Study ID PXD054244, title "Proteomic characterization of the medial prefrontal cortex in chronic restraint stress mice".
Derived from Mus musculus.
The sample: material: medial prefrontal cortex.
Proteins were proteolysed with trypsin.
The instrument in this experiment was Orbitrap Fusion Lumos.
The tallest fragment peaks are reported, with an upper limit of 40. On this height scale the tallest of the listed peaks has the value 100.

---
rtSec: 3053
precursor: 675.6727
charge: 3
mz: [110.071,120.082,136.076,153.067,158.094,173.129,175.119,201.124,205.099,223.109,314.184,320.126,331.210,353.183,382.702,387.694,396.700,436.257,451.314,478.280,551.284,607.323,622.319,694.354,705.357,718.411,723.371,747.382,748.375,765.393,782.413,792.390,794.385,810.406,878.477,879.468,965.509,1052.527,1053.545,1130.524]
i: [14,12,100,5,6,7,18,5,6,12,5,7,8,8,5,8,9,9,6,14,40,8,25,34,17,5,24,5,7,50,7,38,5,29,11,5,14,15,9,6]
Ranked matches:
* (tmtpro)-MDATSYSSIASEFGVR - 0.99
PTMs: a TMTpro tag on the N-terminus
Mass error: +5.8 ppm
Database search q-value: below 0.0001
Precursor neutral mass: 2023.996 Da
Fragment assignments:
136.076 → Y immonium
765.393 → y7
551.284 → b2
792.390 → b5-H2O
694.354 → y6
810.406 → b5
622.319 → b3
723.371 → b4
175.119 → y1
705.357 → b4-H2O
478.280 → y4
965.509 → y9
120.082 → F immonium
878.477 → y8
436.257 → b1
607.323 → y5
331.210 → y3
173.129 → int SI-CO
782.413 → a5
158.094 → y1-NH3
205.099 → int FG
747.382 → y7-H2O
201.124 → int SI
314.184 → y3-NH3